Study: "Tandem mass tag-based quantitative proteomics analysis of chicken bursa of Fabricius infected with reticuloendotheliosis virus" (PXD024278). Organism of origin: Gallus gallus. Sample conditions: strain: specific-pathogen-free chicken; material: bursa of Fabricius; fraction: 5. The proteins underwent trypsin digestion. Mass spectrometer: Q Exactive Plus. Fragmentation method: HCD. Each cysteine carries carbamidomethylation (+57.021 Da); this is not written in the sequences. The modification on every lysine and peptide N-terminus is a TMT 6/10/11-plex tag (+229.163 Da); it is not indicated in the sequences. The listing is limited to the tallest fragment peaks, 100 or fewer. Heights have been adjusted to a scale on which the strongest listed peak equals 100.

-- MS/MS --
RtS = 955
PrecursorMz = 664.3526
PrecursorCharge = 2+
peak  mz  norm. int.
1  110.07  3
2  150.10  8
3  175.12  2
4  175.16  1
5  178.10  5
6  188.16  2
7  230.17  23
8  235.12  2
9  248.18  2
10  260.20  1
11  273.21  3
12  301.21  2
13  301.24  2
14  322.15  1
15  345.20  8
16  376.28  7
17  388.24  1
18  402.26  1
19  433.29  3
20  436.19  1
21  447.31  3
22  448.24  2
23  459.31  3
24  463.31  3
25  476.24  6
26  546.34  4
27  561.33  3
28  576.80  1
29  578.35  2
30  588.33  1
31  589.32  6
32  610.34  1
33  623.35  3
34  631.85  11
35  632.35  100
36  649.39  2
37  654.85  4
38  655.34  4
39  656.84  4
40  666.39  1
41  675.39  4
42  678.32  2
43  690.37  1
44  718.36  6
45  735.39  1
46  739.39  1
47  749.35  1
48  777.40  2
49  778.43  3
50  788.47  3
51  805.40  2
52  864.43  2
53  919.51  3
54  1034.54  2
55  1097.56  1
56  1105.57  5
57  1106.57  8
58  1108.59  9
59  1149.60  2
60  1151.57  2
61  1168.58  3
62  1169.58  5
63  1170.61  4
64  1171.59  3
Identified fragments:
376.28,y1 +K
610.34,y3 +SM[Oxidation]
739.39,y4 +E
345.20,b1 +D
476.24,b2 +M
589.32,b3 +I
718.36,b4 +E
805.40,b5 +S
459.31,y2-CH4SO
546.34,y3-CH4SO
675.39,y4-CH4SO
788.47,y5-CH4SO
919.51,y6-CH4SO
448.24,a2
561.33,a3
690.37,a4
777.40,a5
632.35,p-CH4SO++
655.34,p-H2O++
230.17,intact tag
ID: DMIESM[Oxidation]K, probability 0.99
Molecular formula: C50[13C]8H100N10[15N]2O18S2; Precursor error: -1.7 ppm; Share of listed intensity explained: 60%; Taxon: Gallus gallus; Residues whose order the peaks leave open: none